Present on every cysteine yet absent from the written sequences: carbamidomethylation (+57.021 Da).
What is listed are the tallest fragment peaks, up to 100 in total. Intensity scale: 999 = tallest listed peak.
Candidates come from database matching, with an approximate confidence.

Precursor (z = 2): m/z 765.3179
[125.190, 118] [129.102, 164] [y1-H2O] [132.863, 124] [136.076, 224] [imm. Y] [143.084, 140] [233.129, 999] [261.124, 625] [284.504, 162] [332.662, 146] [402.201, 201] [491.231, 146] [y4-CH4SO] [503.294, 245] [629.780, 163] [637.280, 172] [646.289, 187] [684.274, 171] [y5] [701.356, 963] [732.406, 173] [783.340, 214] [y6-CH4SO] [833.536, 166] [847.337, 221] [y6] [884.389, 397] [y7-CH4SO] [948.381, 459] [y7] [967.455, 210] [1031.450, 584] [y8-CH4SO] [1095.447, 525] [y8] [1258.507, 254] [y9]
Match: SSPYFTYEM(+15.99)M(+15.99)NK (90%)
Modified residues: oxidation on M9 and oxidation on M10; Matched intensity: 41%; Backbone bonds with an ion: 5 of 11; Protein's organism: Saccharomyces cerevisiae; Precursor neutral mass: 1528.621 Da

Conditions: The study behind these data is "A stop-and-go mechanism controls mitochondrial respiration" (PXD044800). The sample material stems from Saccharomyces cerevisiae. Conditions of this sample: material: mitochondria. Digest: trypsin. Measurements were performed with Orbitrap Exploris 480 as the instrument.